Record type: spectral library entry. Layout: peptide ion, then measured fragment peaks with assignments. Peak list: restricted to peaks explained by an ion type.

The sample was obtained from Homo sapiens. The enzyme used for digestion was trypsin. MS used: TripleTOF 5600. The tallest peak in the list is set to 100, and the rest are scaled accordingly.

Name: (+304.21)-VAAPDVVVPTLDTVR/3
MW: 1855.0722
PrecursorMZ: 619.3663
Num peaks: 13
175.1205 26 y1
213.0878 22 int(PD)
375.2360 18 y3
404.2805 40 b1
427.2149 12 int(PTLD)
475.3180 38 b2
546.3541 72 b3
704.3916 14 y6
758.4272 46 b5
801.4460 100 y7
857.5017 28 b6
900.5108 9 y8
956.5754 23 b7
Estimated confidence: 99%